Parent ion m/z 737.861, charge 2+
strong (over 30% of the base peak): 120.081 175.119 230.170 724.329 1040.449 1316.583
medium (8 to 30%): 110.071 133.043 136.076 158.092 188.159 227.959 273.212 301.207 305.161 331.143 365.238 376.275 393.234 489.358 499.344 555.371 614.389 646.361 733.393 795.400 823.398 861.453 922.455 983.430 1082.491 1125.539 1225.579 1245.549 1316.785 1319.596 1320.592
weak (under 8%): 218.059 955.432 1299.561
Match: (+229.16)-YC(+57.02)GGGVC(+57.02)GLFR
How sure: almost certain, 99%
Mods: a TMT 6/10/11-plex tag on the N-terminus, carbamidomethylation on C2 and carbamidomethylation on C7
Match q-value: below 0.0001
Taxon: Drosophila melanogaster
Measured neutral mass: 1473.707 Da
Stretches of unproven order: L9-F10
Matched peaks:
F immonium	120.08
C(cam) immonium	133.04
Y immonium	136.08
y1-NH3	158.09
y1	175.12
intact tag	230.17
y2-NH3	305.16
C(+57.02)GL internal	331.14
a1	365.24
b1	393.23
b5	724.33
a6	795.40
b6	823.40
y9	922.46
a7	955.43
b7	983.43
b8	1040.45
y10	1082.49

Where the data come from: Sample: Drosophila melanogaster. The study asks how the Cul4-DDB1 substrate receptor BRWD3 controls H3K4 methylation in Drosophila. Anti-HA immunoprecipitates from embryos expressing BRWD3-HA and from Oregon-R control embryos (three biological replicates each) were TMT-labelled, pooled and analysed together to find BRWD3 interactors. The protease used was trypsin. Peptides were fragmented with HCD and the spectra were recorded on Orbitrap Fusion.